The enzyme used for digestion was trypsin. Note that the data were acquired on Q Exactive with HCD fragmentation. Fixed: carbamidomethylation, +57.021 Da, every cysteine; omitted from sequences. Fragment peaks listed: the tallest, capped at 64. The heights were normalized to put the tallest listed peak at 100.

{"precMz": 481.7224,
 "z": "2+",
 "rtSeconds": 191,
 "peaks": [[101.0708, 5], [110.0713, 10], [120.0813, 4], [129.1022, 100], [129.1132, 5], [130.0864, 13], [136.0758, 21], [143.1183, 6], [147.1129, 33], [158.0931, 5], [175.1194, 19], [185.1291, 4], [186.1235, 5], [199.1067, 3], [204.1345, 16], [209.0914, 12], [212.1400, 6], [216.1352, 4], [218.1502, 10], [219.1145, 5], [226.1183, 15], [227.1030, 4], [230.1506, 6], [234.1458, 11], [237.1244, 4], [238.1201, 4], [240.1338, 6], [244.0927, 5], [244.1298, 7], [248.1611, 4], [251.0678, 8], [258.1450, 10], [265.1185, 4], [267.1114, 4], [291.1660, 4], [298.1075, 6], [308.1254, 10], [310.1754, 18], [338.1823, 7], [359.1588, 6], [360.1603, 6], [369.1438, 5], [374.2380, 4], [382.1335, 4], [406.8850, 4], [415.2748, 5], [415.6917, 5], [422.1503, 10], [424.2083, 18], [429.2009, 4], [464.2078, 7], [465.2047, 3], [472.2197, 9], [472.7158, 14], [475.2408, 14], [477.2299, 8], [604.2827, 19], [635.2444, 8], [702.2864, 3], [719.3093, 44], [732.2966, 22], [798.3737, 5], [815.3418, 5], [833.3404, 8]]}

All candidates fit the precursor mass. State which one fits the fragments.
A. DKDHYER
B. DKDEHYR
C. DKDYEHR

B. Matched b and y ion counts: 7 for A, 9 for B and 7 for C.

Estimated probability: 99%
Ions assigned: imm. H at 110.0713; imm. R at 129.1132; imm. Y at 136.0758; y1-NH3 at 158.0931; y1 at 175.1194; a2 at 216.1352; b2-H2O at 226.1183; b2-NH3 at 227.1030; b2 at 244.1298; y2 at 338.1823; b3 at 359.1588; y5++ at 360.1603; int DEH at 382.1335; y6-NH3++ at 415.6917; y6++ at 424.2083; parent-H2O++ at 472.7158; y3 at 475.2408; y4 at 604.2827; y5-NH3 at 702.2864; y5 at 719.3093